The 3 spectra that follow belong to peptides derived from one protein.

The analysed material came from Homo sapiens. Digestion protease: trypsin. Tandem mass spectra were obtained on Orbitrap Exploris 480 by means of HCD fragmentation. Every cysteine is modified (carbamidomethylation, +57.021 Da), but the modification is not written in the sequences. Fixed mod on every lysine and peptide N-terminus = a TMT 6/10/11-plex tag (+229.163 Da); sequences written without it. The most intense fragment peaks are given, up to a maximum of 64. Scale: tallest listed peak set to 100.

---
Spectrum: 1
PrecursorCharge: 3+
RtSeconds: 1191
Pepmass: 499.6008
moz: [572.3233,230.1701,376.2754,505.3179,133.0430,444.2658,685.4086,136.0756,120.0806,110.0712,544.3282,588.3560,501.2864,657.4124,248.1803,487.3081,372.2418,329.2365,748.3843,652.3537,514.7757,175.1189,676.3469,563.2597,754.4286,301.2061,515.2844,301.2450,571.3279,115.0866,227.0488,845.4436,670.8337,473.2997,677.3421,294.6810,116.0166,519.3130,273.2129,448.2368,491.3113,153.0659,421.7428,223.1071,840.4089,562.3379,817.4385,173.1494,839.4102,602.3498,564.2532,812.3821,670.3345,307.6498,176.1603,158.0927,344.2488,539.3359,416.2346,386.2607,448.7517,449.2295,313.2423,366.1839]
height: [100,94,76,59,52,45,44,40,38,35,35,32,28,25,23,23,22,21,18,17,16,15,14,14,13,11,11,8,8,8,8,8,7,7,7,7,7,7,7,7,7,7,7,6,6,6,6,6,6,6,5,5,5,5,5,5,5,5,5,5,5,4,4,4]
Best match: VDGALCM[Oxidation]EK, probability 99%
Fragment ions: 572.3233 b4 | 230.1701 whole tag | 376.2754 y1 | 505.3179 y2 | 133.0430 imm. C(cam) | 444.2658 b2 | 685.4086 b5 | 544.3282 a4 | 588.3560 y3-CH4SO | 501.2864 b3 | 657.4124 a5 | 487.3081 y2-H2O | 329.2365 b1 | 748.3843 y4-CH4SO | 652.3537 y3 | 301.2450 a1 | 845.4436 b6 | 817.4385 a6 | 812.3821 y4

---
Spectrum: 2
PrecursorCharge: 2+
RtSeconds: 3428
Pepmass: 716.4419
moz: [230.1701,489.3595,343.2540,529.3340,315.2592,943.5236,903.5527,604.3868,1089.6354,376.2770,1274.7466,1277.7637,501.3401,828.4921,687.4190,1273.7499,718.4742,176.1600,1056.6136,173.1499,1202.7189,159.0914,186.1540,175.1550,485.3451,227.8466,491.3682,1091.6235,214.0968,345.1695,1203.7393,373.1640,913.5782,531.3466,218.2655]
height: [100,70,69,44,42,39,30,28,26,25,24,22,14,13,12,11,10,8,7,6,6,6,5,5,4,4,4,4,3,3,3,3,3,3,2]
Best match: LWWLDLK, probability 98%
Fragment ions: 230.1701 whole tag | 489.3595 y2 | 343.2540 b1 | 529.3340 b2 | 315.2592 a1 | 943.5236 b5 | 903.5527 y5 | 604.3868 y3 | 1089.6354 y6 | 376.2770 y1 | 501.3401 a2 | 828.4921 b4 | 687.4190 a3 | 1056.6136 b6 | 159.0914 imm. W | 345.1695 internal WW-CO | 373.1640 internal WW

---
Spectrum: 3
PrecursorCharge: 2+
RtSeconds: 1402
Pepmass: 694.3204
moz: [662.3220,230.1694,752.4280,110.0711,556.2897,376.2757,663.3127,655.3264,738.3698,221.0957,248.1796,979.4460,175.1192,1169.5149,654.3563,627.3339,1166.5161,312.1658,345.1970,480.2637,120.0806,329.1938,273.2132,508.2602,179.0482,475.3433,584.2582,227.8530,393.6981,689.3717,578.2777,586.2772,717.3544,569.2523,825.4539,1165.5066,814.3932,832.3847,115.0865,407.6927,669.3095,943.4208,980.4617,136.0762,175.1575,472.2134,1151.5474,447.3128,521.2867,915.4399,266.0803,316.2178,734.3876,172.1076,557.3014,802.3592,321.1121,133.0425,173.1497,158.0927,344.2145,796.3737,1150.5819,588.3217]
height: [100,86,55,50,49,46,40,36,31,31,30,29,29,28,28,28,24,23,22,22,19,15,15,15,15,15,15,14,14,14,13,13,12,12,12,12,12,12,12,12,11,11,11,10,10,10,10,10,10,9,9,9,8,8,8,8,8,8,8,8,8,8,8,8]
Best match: DYFM[Oxidation]PCPGR, probability 99%
Fragment ions: 662.3220 prec-CH4SO(2+) | 230.1694 whole tag | 655.3264 b3 | 738.3698 b4-CH4SO | 979.4460 y8-CH4SO | 175.1192 y1 | 627.3339 a3 | 312.1658 y3-NH3 | 345.1970 b1 | 480.2637 a2 | 120.0806 imm. F | 329.1938 y3 | 508.2602 b2 | 586.2772 y5 | 569.2523 y5-NH3 | 669.3095 y6-CH4SO | 136.0762 imm. Y | 802.3592 b4 | 133.0425 imm. C(cam) | 158.0927 y1-NH3

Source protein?
Hemopexin (HPX, P02790).

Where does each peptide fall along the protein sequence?
DYFMPCPGR (226-234), LWWLDLK (380-386), VDGALCMEK (403-411).

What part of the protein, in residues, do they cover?
Covered: 25 of 462 residues = 5%.